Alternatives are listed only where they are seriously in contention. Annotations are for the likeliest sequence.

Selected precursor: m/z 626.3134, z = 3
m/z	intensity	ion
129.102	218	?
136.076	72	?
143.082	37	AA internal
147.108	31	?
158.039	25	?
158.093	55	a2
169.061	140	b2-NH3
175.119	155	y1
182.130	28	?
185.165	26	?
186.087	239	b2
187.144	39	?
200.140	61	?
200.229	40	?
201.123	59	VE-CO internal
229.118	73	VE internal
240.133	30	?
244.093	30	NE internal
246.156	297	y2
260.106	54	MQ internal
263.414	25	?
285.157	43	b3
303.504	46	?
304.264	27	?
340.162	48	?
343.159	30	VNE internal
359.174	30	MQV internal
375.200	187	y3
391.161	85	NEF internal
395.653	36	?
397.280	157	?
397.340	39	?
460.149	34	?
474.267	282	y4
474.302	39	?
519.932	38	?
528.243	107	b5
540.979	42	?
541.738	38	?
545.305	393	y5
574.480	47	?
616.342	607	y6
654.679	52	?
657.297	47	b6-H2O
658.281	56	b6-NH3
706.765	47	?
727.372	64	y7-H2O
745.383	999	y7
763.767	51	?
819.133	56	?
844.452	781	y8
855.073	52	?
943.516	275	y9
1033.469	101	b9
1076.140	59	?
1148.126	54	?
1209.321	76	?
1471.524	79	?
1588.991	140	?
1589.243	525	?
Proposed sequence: GQVNEFMQVVEAAVEAR, probability 0.99
Modified residues: none | Theoretical neutral mass: 1875.9149 Da | Measured neutral mass: 1875.918 Da | Order taken from the database: G1-Q2, N4-E5, F6-Q8

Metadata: In terms of species, the sample is from Schistosoma mansoni. The sample: material: esophageal fragment; time: adult, 45 days after mouse infection. enzyme=trypsin.